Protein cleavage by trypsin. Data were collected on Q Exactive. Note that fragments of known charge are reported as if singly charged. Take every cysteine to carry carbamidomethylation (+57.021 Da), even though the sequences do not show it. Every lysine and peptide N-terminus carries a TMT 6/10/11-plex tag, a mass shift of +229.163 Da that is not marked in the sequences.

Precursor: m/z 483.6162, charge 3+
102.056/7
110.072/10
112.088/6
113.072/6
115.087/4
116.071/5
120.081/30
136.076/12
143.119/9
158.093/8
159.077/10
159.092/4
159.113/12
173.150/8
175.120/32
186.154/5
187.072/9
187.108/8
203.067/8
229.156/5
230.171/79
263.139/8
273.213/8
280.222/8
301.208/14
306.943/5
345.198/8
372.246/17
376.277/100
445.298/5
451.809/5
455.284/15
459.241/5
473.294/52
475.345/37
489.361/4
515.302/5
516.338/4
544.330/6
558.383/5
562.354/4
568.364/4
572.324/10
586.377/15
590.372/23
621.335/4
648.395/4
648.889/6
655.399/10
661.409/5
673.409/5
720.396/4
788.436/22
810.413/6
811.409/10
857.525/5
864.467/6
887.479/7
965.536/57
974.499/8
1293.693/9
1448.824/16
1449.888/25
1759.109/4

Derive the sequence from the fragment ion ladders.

The neutral mass calculated from the precursor m/z 483.6162 and charge 3+ is 1447.827 Da.

y ions in order from the C-terminus, measured from water plus a proton (19.018):
y1 376.277: +357.259 = K(+229.16)
y2 475.345: +99.068 = V
y3 590.372: +115.027 = D
y4 661.409: +71.037 = A
From: last y ion; to: whole peptide (MH+); difference: 787.43 = residues not identified by this step

b series, N-terminal end first, starting from the mass of a proton (1.007):
b1 301.208: +300.201 = A with the terminal +229.16
b2 372.246: +71.038 = A
b3 473.294: +101.048 = T
b4 586.377: +113.083 = L/I
b5 673.409: +87.032 = S
b6 788.436: +115.027 = D
b 974.499: +186.063 = a mass that would fit W, or A + D, or E + G
From the last b ion to the whole peptide (MH+ - H2O): 456.32 = a mass that would fit K(+229.16) + V

Peptide matched to the spectrum: AATLSDADVK, computed mass 1447.829 Da. These steps cannot tell L from I.

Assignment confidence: firm
Peak annotations: 230.171 (intact tag), 273.213 (a1), 301.208 (b1), 372.246 (b2), 376.277 (y1), 445.298 (a3), 455.284 (b3-H2O), 473.294 (b3), 475.345 (y2), 558.383 (a4), 568.364 (b4-H2O), 586.377 (b4), 590.372 (y3), 655.399 (b5-H2O), 661.409 (y4), 673.409 (b5), 788.436 (b6), 974.499 (b8)